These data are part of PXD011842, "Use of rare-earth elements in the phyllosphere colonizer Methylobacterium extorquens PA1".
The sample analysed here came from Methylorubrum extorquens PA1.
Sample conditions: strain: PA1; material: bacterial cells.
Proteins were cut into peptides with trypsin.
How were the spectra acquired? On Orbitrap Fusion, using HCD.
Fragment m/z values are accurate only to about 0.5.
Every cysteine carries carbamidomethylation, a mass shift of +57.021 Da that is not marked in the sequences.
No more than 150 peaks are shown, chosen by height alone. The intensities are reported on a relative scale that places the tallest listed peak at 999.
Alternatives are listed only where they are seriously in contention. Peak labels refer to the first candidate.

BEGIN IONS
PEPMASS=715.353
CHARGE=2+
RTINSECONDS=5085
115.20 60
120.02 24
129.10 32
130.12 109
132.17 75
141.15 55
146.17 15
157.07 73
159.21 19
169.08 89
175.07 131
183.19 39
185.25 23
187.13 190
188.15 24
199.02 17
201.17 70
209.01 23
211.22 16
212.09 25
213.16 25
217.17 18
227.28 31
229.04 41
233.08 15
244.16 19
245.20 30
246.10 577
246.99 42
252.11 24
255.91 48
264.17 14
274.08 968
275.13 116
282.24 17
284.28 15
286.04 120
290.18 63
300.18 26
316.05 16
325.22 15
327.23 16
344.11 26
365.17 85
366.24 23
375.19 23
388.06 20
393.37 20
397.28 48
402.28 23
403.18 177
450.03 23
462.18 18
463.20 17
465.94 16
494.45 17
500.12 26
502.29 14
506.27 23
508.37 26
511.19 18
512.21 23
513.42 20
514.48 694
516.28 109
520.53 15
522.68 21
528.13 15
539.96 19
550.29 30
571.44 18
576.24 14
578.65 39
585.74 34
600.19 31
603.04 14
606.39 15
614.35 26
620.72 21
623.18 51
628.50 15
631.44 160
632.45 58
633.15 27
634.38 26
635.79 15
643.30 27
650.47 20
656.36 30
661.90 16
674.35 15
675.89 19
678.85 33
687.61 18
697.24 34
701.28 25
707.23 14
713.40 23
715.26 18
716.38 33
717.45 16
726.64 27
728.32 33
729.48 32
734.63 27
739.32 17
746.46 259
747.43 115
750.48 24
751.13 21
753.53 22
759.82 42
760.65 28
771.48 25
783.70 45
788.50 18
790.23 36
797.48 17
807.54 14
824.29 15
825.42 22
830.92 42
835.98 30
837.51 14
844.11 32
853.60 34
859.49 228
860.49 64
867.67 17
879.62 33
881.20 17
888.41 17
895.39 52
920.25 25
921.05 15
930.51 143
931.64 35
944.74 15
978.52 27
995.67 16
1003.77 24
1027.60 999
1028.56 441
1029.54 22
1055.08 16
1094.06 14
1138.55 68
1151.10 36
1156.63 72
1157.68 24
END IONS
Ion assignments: y9 = 1027.60, b2 = 274.08, y9^2+ = 514.48, a2 = 246.10, y9 M+1 = 1028.56, y6 = 746.46, y7 = 859.49, b3 or y3 = 403.18, y5 = 631.44, y8 = 930.51, y1 = 175.07, y6 M+1 = 747.43, y4 = 516.28, y10 = 1156.63, y10-H2O = 1138.55, y7 M+1 = 860.49, y2 = 290.18, y5 M+1 = 632.45, y8 M+1 = 931.64, b4 = 500.12, y5-NH3 = 614.35, y10 M+1 = 1157.68, a3 = 375.19
Peptide: SWEPALDDILDR (0.99)
Modified residues: none
Elemental formula: C63H96N16O22
Theoretical neutral mass: 1428.6885 Da
Intensity explained: 59%
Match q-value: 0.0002
Protein match: dTDP-4-dehydrorhamnose reductase (rfbD, A0AAX3WPJ2)
Residues: 277-288
Taxon: Methylorubrum extorquens
Stretches of unproven order: S1-W2